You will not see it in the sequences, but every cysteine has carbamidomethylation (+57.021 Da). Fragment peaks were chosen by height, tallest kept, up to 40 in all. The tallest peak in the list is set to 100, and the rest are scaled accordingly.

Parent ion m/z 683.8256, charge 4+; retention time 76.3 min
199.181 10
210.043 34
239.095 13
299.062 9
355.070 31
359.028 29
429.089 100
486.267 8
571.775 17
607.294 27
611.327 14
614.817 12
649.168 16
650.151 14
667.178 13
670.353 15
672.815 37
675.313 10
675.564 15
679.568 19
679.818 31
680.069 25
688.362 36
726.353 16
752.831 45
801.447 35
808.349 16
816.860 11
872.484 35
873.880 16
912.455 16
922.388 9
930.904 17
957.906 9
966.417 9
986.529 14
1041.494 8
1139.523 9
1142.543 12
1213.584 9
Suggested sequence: SREITTLANNQCMATESVDHELGR (confidence 99%)
Mods: only the fixed ones
Monoisotopic mass: 2731.2654 Da
Precursor mass error: +2.9 ppm
Protein: Histone-lysine N-methyltransferase EHMT1 (EHMT1, Q9H9B1)
Measured neutral mass: 2731.273 Da
Fragment assignments:
b4: 486.267
y10++: 571.775
y11++: 607.294
y5: 611.327
b11++: 614.817
b6-H2O: 670.353
y12++: 672.815
p-NH3++++: 679.568
p-NH3++++ 13C: 679.818
p-NH3++++ 13C2: 680.069
b6: 688.362
y6: 726.353
y13++: 752.831
b7: 801.447
y14-NH3++: 808.349
y14++: 816.860
b8: 872.484
y15++: 873.880
y8: 912.455
y16-NH3++: 922.388
y16++: 930.904
y17-NH3++: 957.906
y17++: 966.417
b9: 986.529
y9: 1041.494
y10: 1142.543
y11: 1213.584

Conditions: Sample species: Homo sapiens. U2OS cells expressing lysine-deficient tagged SUMO; SUMO conjugates purified, digested, SUMO-modified peptides enriched and analysed unfractionated and in fractions by nanoLC-MS/MS on a Q Exactive HF. Sample conditions: strain: U2OS; material: cells; method: Q Exactive HF. Proteolysis was carried out with trypsin. Fragmented using HCD.